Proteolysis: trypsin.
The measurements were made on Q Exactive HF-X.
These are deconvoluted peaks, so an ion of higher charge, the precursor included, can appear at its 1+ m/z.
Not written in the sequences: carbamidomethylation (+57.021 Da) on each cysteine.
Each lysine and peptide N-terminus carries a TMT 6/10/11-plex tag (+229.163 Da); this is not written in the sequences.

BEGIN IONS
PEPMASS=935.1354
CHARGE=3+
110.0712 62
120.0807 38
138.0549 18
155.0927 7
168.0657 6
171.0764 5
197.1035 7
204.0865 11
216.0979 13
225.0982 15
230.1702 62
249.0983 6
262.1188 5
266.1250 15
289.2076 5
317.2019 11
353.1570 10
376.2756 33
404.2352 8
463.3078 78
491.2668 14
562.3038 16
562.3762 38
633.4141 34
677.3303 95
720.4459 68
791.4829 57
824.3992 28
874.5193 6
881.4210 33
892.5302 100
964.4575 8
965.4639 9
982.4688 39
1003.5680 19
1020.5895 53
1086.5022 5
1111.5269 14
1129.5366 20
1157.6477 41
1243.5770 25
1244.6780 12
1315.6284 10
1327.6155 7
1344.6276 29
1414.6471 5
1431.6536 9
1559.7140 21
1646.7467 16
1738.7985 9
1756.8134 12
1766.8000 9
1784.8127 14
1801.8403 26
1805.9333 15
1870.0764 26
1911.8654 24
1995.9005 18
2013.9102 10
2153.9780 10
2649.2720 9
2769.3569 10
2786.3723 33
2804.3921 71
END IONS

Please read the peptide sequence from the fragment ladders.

The neutral mass calculated from the precursor m/z 935.1354 and charge 3+ is 2802.384 Da.

With water plus a proton (19.018) as the starting point, the y ladder from the C-terminus reads:
y1 376.2756: +357.2578 = K(+229.16)
y2 463.3078: +87.0322 = S
y3 562.3762: +99.0684 = V
y4 633.4141: +71.0379 = A
y5 720.4459: +87.0318 = S
y6 791.4829: +71.0370 = A
y7 892.5302: +101.0473 = T
y8 1020.5895: +128.0593 = Q
y9 1157.6477: +137.0582 = H
y10 1244.6780: +87.0303 = S
From the final y ion to the full peptide (MH+): 1558.71 = unidentified residues

For the b series, read from the N-terminus and start from a proton (1.007):
b1 317.2019: +316.1946 = S with the terminal +229.16
b2 404.2352: +87.0333 = S
b3 491.2668: +87.0316 = S
b4 562.3038: +71.0370 = A
b5 677.3303: +115.0265 = D
b6 824.3992: +147.0689 = F
b7 881.4210: +57.0218 = G
b8 982.4688: +101.0478 = T
b9 1129.5366: +147.0678 = F
b10 1243.5770: +114.0404 = N
b11 1344.6276: +101.0506 = T
b12 1431.6536: +87.0260 = S
b13 1559.7140: +128.0604 = Q
b14 1646.7467: +87.0327 = S
b16 1911.8654: +265.1187 = possibly H + Q (order not shown)

The peptide that matches is SSSADFGTFNTSQSHQTASAVSK, with a calculated mass of 2802.383 Da.

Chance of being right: 0.99
Peak identities: 376.28 y1; 463.31 y2; 562.38 y3; 633.41 y4; 720.45 y5; 791.48 y6; 892.53 y7; 1020.59 y8; 1157.65 y9; 1244.68 y10; 317.20 b1; 404.24 b2; 491.27 b3; 562.30 b4; 677.33 b5; 824.40 b6; 881.42 b7; 982.47 b8; 1129.54 b9; 1243.58 b10; 1344.63 b11; 1431.65 b12; 1559.71 b13; 1646.75 b14; 1911.87 b16; 874.52 y7-H2O; 1003.57 y8-NH3; 964.46 b8-H2O; 1111.53 b9-H2O; 1995.90 b17-NH3; 289.21 a1; 197.10 internal-SH-CO; 216.10 internal-NT; 225.10 internal-SH; 262.12 internal-FN; 266.13 internal-HQ; 353.16 internal-QSH; 110.07 Imm-H; 120.08 Imm-F; 230.17 cleaved tag; 965.46 b8-H2O 13C